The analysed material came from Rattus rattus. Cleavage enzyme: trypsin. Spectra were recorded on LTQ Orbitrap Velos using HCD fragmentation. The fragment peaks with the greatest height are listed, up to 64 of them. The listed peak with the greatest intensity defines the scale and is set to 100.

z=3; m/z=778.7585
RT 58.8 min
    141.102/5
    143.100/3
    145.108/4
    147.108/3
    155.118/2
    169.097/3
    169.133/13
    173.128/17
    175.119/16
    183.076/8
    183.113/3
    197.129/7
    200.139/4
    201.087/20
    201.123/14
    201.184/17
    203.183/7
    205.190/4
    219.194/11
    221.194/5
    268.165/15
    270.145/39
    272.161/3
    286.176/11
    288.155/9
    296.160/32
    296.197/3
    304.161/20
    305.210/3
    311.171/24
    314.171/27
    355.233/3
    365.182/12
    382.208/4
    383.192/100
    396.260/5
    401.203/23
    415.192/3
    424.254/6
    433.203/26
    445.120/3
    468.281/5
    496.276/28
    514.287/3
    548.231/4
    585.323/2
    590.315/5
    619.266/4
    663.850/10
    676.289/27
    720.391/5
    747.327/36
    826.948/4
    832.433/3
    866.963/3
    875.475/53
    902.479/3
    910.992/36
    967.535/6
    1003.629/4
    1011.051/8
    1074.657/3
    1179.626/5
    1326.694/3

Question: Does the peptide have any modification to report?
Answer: Yes. Modification(s): acetylation on the N-terminus and an iTRAQ 8-plex tag on K12.

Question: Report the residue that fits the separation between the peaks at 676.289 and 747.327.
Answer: The spacing of 71.038 matches alanine (A), whose residue mass is 71.037.

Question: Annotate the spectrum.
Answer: y1 +R 175.119, y2 +E 304.161, y3 +E 433.203, y4 +D 548.231, y5 +A 619.266, y6 +G 676.289, y7 +A 747.327, y8 +K(+304.21) 1179.626, y8(2+) 590.315, y9 +F 1326.694, y9(2+) 663.850, y10(2+) +I 720.391, y12(2+) +VN 826.948, y13(2+) +P 875.475, y14(2+) +A 910.992, y15(2+) +L 967.535, y16(2+) +S 1011.051, b2 +(+42.01)-AS 201.087, b3 +L 314.171, b4 +S 401.203, b5 +L 514.287, b6 +A 585.323, y3-H2O 415.192, y13-NH3(2+) 866.963, y14-NH3(2+) 902.479, b2-H2O 183.076, b3-H2O 296.160, b4-H2O 383.192, b5-H2O 496.276, a3 286.176, internal AP-CO 141.102, internal AP 169.097, internal PV-CO 169.133, internal SL-CO 173.128, internal SL-H2O 183.113, internal PV 197.129, internal SL 201.123, internal APV 268.165, internal SLS-H2O 270.145, internal SLA 272.161, internal SLS 288.155, internal PVN 311.171, internal APVN 382.208, internal PVNI 424.254, internal PVNIFK(+304.21) 1003.629, whole tag 305.210

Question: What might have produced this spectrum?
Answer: (+42.01)-ASLSLAPVNIFK(+304.21)AGADEER [high]

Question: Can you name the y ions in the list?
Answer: y1, y2, y3, y4, y5, y6, y7, y8, y9, y10, y12, y13, y14, y15 and y16.